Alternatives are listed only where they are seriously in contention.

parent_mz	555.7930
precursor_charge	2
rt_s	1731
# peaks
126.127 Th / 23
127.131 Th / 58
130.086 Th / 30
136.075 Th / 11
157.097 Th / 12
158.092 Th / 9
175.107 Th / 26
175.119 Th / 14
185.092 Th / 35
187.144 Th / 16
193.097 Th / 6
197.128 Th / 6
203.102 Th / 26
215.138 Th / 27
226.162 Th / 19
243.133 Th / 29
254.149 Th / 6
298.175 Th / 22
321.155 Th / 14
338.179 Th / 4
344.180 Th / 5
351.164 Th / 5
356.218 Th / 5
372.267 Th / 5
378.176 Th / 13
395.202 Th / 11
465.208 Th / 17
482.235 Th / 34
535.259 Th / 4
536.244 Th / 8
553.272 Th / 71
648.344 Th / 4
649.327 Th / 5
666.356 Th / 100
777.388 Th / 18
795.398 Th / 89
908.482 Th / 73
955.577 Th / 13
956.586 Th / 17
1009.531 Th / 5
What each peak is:
  175.119 y1+
  338.179 y2+
  395.202 y3+
  482.235 y4+
  553.272 y5+
  666.356 y6+
  795.398 y7+
  908.482 y8+
  1009.531 y9+
  203.102 b2+
  158.092 y1-NH3+
  321.155 y2-NH3+
  378.176 y3-NH3+
  465.208 y4-NH3+
  535.259 y5-H2O+
  536.244 y5-NH3+
  648.344 y6-H2O+
  649.327 y6-NH3+
  777.388 y7-H2O+
  185.092 b2-H2O+
  298.175 b3-H2O+
  175.107 a2+
  187.144 int. TL-CO
  197.128 int. TL-H2O
  215.138 int. TL
  243.133 int. LE
  344.180 int. TLE
  356.218 int. LEL
  136.075 imm Y
Sequence: TTLELASGYR, very high, 99%
Modified residues: none; Monoisotopic mass: 1109.5717 Da; Bond coverage: 9 of 9; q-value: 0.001; From protein: Large ribosomal subunit protein bL20 (rplT, A0AA45L4H6); Location: 16-25

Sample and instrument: The sample material stems from Actinosynnema pretiosum. The sample: strain: ATCC 31280; material: mycelium cell lysate; genotype: wild type; extract: photoaffinity probe pull-down, streptavidin enrichment; tmt mix: dead-YNE control probe (126) and QG-YNE AP-3 probe (127). Cleaved with trypsin. Spectra were recorded on Orbitrap Fusion Lumos using HCD fragmentation.